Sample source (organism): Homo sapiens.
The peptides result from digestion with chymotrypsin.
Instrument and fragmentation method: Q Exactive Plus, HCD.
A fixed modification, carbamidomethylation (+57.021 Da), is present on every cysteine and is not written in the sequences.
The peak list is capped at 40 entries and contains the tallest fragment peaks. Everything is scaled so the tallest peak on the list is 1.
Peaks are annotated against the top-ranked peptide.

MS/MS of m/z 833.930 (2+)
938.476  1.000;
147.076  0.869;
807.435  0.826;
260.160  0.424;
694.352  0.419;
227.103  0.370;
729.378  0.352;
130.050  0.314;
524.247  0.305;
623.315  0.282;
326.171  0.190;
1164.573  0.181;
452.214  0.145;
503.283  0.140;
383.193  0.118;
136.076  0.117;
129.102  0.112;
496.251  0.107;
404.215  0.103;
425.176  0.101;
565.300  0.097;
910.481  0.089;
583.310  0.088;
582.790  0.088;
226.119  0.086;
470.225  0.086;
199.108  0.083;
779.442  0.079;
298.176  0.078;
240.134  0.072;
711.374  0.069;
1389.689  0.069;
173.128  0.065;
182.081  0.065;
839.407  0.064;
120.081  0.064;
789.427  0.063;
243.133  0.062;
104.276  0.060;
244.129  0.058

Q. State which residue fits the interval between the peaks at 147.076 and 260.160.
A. The match is leucine or isoleucine (L/I): gap 113.084, residue mass 113.084.

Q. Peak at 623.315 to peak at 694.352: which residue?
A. The gap amounts to 71.037; the matching residue is alanine (A) at residue mass 71.037.

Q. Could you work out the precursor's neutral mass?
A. With 1.00728 as the proton mass, (m/z − 1.00728) × 2 = 1665.845 Da.

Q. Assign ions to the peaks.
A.
147.076 y1
260.160 y2
404.215 y4
503.283 y5
729.378 y7
425.176 b4
524.247 b5
623.315 b6
694.352 b7
807.435 b8
938.476 b9
1164.573 b11
582.790 b11^2
130.050 y1-NH3
243.133 y2-NH3
711.374 y7-H2O
789.427 b8-H2O
1389.689 b14-H2O
496.251 a5
779.442 a8
910.481 a9
199.108 internal-PE-CO
226.119 internal-VGS-H2O
227.103 internal-PE
244.129 internal-VGS
326.171 internal-PEV
383.193 internal-PEVG
470.225 internal-PEVGS
583.310 internal-PEVGSL

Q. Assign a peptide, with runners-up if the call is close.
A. TGEHVVALMPEVGSLQ
ID confidence: near certain